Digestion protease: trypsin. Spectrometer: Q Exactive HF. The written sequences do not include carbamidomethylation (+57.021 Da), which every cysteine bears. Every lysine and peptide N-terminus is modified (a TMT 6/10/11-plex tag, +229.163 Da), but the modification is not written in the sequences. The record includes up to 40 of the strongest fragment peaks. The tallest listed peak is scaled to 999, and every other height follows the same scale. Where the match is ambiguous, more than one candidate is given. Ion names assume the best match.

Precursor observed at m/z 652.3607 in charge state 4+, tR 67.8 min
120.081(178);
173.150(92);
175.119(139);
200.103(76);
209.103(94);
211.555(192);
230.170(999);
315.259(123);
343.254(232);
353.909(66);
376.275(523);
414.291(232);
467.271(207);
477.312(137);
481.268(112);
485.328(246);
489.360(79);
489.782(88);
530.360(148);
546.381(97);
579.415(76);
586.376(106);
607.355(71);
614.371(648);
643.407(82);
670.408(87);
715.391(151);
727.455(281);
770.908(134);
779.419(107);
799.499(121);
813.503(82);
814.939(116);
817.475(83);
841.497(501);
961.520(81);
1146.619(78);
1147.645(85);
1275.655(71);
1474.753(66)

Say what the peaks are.
* 376.275 = y1 +K
* 477.312 = y4(2+) +GYK
* 607.355 = y6(2+) +ME
* 715.391 = y8(2+) +ES
* 779.419 = y9(2+) +Q
* 814.939 = y10(2+) +A
* 343.254 = b1 +L
* 414.291 = b2 +A
* 485.328 = b3 +A
* 614.371 = b4 +E
* 727.455 = b5 +L
* 841.497 = b6 +N
* 489.782 = b7(2+) +H
* 770.908 = y9-NH3(2+)
* 481.268 = b7-NH3(2+)
* 315.259 = a1
* 586.376 = a4
* 813.503 = a6
* 200.103 = internal AQ
* 209.103 = internal HA
* 230.170 = whole tag

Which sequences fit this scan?
LAAELNHAQESMEGYKK
Reliability: 99%
Also possible: -

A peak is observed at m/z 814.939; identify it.
The ion y10(2+) gives the peak at m/z 814.939; it corresponds to the last 10 residues (AQESMEGYKK), charge 2+.